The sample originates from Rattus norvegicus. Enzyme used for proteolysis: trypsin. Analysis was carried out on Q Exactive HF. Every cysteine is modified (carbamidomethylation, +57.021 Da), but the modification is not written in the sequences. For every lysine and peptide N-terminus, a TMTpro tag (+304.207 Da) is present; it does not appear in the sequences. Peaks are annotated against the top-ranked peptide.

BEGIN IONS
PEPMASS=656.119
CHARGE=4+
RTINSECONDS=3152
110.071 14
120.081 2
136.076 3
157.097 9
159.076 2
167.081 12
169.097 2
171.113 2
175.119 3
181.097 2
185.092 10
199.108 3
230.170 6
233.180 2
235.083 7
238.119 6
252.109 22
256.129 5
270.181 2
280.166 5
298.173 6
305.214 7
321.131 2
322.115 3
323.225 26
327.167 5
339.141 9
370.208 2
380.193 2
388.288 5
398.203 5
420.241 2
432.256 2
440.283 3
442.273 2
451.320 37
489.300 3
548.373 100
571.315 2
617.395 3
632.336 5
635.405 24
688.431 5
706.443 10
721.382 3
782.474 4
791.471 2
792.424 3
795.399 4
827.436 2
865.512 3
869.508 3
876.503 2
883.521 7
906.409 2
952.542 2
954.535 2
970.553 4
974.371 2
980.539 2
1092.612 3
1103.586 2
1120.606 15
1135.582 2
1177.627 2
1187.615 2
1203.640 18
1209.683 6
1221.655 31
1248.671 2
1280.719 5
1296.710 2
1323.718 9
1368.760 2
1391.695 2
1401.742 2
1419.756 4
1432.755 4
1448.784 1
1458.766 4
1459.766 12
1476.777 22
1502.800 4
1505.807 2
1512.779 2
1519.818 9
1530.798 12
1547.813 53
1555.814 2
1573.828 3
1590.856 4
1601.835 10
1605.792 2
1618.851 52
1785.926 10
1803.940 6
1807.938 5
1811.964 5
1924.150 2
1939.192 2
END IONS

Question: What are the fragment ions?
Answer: y1 = 451.320 | y2 = 548.373 | y3 = 635.405 | y4 = 706.443 | b5 = 827.436 | b8 = 1120.606 | b9 = 1221.655 | b11 = 1419.756 | b12 = 1476.777 | b13 = 1547.813 | b14 = 1618.851 | y3-H2O = 617.395 | y4-H2O = 688.431 | b8-NH3 = 1103.586 | b9-H2O = 1203.640 | b11-H2O = 1401.742 | b12-H2O = 1458.766 | b13-NH3 = 1530.798 | b14-NH3 = 1601.835 | a8 = 1092.612 | a12 = 1448.784 | a13 = 1519.818 | a14 = 1590.856 | int(SP-CO) = 157.097 | int(TG) = 159.076 | int(SP-H2O) = 167.081 | int(AP) = 169.097 | int(TP-CO) = 171.113 | int(TP-H2O) = 181.097 | int(SP) = 185.092 | int(TP) = 199.108 | int(PTG-H2O) = 238.119 | int(PTG) = 256.129 | int(PTGA) = 327.167 | int(PTGAA) = 398.203 | Imm-H = 110.071 | tag ion = 305.214

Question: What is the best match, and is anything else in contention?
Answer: NHSPSPPVTPTGAAPSLASPK
How sure: very high, 99%

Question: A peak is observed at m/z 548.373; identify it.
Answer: m/z 548.373 is assigned as y2, that is, the last 2 residues (PK), charge 1+.

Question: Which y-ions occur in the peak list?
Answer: y1, y2, y3 and y4.

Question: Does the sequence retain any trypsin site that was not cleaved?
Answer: No missed cleavages.